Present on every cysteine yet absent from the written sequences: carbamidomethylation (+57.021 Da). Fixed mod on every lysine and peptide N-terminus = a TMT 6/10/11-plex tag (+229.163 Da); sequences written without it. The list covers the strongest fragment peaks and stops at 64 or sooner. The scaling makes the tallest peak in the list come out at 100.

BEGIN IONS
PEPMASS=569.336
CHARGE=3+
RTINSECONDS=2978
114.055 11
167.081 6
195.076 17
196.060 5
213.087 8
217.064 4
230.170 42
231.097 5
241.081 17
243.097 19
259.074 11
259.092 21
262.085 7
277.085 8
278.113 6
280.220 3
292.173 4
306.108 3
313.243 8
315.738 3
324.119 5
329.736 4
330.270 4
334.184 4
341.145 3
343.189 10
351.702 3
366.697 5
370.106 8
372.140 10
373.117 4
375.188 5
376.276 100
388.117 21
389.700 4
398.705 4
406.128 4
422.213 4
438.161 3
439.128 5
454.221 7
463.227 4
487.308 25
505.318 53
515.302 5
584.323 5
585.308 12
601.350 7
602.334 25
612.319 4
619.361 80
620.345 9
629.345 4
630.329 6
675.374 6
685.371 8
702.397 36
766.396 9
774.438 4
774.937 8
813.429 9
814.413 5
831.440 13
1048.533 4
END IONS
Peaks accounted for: 376.276 = y1, 620.345 = y3, 1048.533 = y7, 329.736 = b2²⁺, 602.334 = y3-H2O, 230.170 = tag ion
Rank 1: KAPTTEEDK
Estimated probability: 55%
Alternative assignments: KAPTTEDEK, 35%
The order of two neighbouring residues is in doubt.
Precursor neutral mass: 1704.986 Da

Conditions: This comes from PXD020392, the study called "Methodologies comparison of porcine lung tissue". The biological source of the sample is Sus scrofa domesticus. The study compares lung proteomes of control pigs and pigs that breathed hydrogen sulfide, using this as a test case for MS2, SPS-MS3 and real-time-search MS3 acquisition of TMT-labelled peptides. All conditions are pooled in one TMT 11-plex, so each run holds a mix of control and H2S samples and differs only in acquisition method. The sample: material: lung tissue; tmt mix: control and hydrogen sulfide inhalation lung samples; fraction: fraction 4. Digest: trypsin. For these measurements the instrument was Orbitrap Fusion Lumos and fragmentation was done by HCD.